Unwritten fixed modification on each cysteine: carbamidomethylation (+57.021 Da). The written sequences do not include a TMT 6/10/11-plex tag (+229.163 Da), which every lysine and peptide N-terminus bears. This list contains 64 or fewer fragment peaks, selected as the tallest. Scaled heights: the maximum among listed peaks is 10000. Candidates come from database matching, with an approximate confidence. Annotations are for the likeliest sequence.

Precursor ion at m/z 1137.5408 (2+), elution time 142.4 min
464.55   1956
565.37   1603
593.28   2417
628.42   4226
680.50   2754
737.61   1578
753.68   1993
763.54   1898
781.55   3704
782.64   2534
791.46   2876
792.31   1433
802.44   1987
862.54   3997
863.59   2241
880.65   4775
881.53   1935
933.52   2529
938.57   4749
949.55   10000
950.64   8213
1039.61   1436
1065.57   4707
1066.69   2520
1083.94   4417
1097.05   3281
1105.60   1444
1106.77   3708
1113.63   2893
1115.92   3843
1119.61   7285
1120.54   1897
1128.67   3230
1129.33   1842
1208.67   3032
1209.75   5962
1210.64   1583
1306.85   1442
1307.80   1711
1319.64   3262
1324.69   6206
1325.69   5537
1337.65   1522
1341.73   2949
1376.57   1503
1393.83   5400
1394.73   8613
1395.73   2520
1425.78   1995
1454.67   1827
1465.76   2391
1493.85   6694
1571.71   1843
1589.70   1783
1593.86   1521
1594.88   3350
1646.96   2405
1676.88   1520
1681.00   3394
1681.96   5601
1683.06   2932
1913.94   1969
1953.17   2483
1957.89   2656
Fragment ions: 464.55 [b2] | 565.37 [a3] | 680.50 [b4] | 763.54 [b5-H2O] | 781.55 [b5] | 862.54 [b6-H2O] | 863.59 [b6-H2O 13C] | 880.65 [b6] | 881.53 [b6 13C] | 949.55 [y7] | 1066.69 [b8] | 1105.60 [b9-H2O] | 1128.67 [prec-H2O²⁺] | 1208.67 [y10] | 1307.80 [b11-H2O] | 1337.65 [y11] | 1394.73 [y12] | 1395.73 [y12 13C] | 1493.85 [y13] | 1589.70 [b13] | 1594.88 [y14] | 1676.88 [b14] | 1681.96 [y15] | 1683.06 [y15 13C] | 1953.17 [b16] | 1957.89 [y17]
Ranked matches:
1) SFESTVGQ[Deamidated]GSDTYSYIFR, probability 70%
2) something else, probability 30%
Measured neutral mass: 2273.067 Da

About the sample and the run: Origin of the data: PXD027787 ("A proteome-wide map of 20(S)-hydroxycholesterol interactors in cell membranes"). Organism of origin: Mus musculus. Sample conditions: strain: NIH3T3; material: cell lysate; extract: biotinylated 20(S)-hydroxycholesterol probe pulldown; method: TMT10plex labelling, real-time search. Digestion: trypsin. Fragmentation = CID. Fragments were measured at unit resolution, so match them within 0.5 m/z.